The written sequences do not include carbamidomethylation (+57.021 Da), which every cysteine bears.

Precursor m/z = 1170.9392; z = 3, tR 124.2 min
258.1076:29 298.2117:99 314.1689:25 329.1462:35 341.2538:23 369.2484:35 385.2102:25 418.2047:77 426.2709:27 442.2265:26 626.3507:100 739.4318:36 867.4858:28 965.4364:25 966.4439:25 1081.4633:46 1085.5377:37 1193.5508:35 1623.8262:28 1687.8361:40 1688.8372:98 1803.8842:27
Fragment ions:
y4 418.2047
y9 965.4364
y11 1193.5508
y16 1687.8361
b3 298.2117
b4 369.2484
b6 626.3507
b7 739.4318
b9 867.4858
y16-CH4SO 1623.8262
a4 341.2538
internal-EQ 258.1076
internal-LAE 314.1689
internal-AEQ 329.1462
internal-ALAE 385.2102
internal-LAEQ 442.2265
y9 13C 966.4439
Match: LALAEQIGAIAIDDSKVDPVQAVLDETM(ox)GLGADR 90%
Modifications: oxidation on M28 | Formula: C150H252N40O54S | Theoretical neutral mass: 3509.7923 Da | Error: +1.0 ppm | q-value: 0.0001 | Neutral mass: 3509.796 Da

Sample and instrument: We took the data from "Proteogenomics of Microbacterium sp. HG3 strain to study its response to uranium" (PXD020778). The biological source of the sample is Microbacterium sp. Recorded for this sample: strain: HG3. Cleavage enzyme: trypsin. Analysis was carried out on Q Exactive HF.